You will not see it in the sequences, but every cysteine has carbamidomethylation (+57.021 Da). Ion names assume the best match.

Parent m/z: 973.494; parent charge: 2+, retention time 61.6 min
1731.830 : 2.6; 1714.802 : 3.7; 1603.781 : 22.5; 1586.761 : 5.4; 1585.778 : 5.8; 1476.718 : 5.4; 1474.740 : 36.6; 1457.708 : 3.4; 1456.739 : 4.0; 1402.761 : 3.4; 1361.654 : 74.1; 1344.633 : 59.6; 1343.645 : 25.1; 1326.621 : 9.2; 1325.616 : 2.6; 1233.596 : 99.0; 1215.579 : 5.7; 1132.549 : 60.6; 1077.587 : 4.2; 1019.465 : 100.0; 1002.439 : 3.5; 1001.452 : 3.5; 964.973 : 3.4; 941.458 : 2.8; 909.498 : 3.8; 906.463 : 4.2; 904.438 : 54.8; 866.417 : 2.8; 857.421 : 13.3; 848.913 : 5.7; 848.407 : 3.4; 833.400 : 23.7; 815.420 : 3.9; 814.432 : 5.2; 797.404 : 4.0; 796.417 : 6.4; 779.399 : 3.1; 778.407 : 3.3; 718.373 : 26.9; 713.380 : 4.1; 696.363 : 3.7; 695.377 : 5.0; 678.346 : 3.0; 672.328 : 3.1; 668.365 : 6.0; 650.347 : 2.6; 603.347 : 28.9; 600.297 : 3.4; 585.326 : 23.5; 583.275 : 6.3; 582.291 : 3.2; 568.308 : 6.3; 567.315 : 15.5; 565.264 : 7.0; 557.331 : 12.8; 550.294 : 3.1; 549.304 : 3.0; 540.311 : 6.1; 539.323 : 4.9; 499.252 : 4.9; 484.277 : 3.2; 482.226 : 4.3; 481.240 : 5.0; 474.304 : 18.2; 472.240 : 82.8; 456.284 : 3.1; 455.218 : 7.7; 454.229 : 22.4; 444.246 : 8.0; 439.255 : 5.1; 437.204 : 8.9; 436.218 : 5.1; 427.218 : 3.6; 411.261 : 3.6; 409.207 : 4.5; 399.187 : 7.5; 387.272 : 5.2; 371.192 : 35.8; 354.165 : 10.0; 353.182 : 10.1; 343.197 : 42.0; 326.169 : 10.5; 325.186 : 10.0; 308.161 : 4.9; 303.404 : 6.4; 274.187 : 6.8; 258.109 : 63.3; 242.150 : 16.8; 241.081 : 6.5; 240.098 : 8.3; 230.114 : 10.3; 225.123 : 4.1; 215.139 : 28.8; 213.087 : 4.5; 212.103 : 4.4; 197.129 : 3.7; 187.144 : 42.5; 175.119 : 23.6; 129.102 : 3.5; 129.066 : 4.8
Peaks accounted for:
175.119 → y(1)
187.144 → a(2)
197.129 → b(2)-18
212.103 → internal QT-18
215.139 → b(2)
230.114 → internal QT
240.098 → internal QE-18
242.150 → internal LQ
258.109 → internal QE
274.187 → y(2)
325.186 → b(3)-18
326.169 → b(3)-17
343.197 → b(3)
353.182 → internal LQE-18
371.192 → internal LQE
387.272 → y(3)
444.246 → a(4)
454.229 → b(4)-18
455.218 → b(4)-17
456.284 → internal IQTL
472.240 → b(4)
474.304 → y(4)
484.277 → internal LQEI
499.252 → internal QEIQ
557.331 → a(5)
567.315 → b(5)-18
585.326 → b(5)
603.347 → y(5)
672.328 → y(12)-18(2+)
695.377 → b(6)-18
696.363 → b(6)-17
713.380 → b(6)
718.373 → y(6)
796.417 → b(7)-18
797.404 → b(7)-17
814.432 → b(7)
833.400 → y(7)
857.421 → y(15)-18(2+)
866.417 → y(15)(2+)
904.438 → y(8)
909.498 → b(8)-18
964.973 → precursor-17(2+)
1001.452 → y(9)-18
1002.439 → y(9)-17
1019.465 → y(9)
1132.549 → y(10)
1215.579 → y(11)-18
1233.596 → y(11)
1325.616 → b(12)-18
1344.633 → y(12)-17
1361.654 → y(12)
1456.739 → y(13)-18
1457.708 → y(13)-17
1474.740 → y(13)
1585.778 → y(14)-18
1586.761 → y(14)-17
1603.781 → y(14)
1714.802 → y(15)-17
1731.830 → y(15)
Candidates: {"TLQEIQTLDADDESLVR": 0.99}
Mods: none
Molecular formula: C81H136N22O33
Cleavages seen: 15 of 16
Neutral mass: 1944.973 Da

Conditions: Enzyme: trypsin. The fragments were produced by HCD.